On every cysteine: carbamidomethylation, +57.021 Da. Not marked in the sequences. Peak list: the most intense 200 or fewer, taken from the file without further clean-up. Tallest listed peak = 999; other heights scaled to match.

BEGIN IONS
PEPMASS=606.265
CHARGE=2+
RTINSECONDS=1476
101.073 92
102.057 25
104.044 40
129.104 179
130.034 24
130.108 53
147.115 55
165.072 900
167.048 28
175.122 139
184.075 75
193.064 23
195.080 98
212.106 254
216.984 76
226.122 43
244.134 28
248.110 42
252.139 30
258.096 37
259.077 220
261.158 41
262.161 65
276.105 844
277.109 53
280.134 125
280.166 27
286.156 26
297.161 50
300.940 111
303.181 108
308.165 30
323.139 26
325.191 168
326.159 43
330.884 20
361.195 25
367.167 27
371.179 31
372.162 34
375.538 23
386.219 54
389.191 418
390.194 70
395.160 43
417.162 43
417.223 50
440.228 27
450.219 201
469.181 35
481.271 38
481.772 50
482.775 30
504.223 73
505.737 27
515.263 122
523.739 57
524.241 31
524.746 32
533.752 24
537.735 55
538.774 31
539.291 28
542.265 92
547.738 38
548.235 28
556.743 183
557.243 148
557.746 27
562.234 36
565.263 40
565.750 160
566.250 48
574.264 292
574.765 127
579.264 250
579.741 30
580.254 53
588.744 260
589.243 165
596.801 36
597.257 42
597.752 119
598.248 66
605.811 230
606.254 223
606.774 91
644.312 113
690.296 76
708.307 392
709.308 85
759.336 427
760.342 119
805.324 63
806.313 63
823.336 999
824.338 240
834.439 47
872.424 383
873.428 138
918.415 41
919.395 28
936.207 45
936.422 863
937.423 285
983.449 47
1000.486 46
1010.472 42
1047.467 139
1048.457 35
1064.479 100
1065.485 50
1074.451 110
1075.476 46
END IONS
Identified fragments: y1 (175.122), y2 (303.181), y3 (450.219), y4 (579.264), y5 (708.307), y6 (823.336), y7 (936.422), y8 (1064.479), b2 (276.105), b3 (389.191), b4 (504.223), y2-NH3 (286.156), y3-CH4SO (386.219), y4-CH4SO (515.263), y4-NH3 (562.234), y5-CH4SO (644.312), y5-H2O (690.296), y6-CH4SO (759.336), y6-H2O (805.324), y6-NH3 (806.313), y7-CH4SO (872.424), y7-H2O (918.415), y7-NH3 (919.395), y8-CH4SO (1000.486), y8-H2O++ (523.739), b2-CH4SO (212.106), b2-H2O (258.096), b2-NH3 (259.077), b3-CH4SO (325.191), b3-H2O (371.179), b3-NH3 (372.162), a2 (248.110), a3 (361.195), parent-CH4SO++ (574.264), parent-H2O++ (597.257), parent-NH3++ (597.752), imm(Q) (101.073), imm(E) (102.057), b2 iso1 (277.109), b3 iso1 (390.194), y8-H2O++ iso1 (524.241), y8-H2O++ iso2 (524.746), parent-CH4SO++ iso1 (574.765), y5 iso1 (709.308), y6-CH4SO iso1 (760.342), y6 iso1 (824.338), y7-CH4SO iso1 (873.428), y7 iso1 (937.423), y8 iso1 (1065.485)
Sequences that fit:
1. M(+15.99)QLDEEM(+15.99)QR [firm]
Monoisotopic mass: 1210.4958 Da
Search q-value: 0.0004
Source protein: ATP-dependent protease ATPase subunit HslU (hslU, A0AAW9K418)
Species: Carnobacterium maltaromaticum
Measured neutral mass: 1210.515 Da
Stretches of unproven order: none

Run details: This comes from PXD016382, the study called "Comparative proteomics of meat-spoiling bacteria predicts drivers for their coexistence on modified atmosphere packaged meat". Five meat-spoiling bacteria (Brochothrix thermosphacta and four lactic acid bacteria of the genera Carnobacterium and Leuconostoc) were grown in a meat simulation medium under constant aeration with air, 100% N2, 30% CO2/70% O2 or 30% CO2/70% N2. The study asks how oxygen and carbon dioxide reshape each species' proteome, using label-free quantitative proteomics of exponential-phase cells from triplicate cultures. Experimental condition: material: bacterial cells; medium: meat simulation medium; time: exponential growth phase. Protein cleavage by trypsin. MS instrument: Q Exactive HF-X | fragmentation: HCD.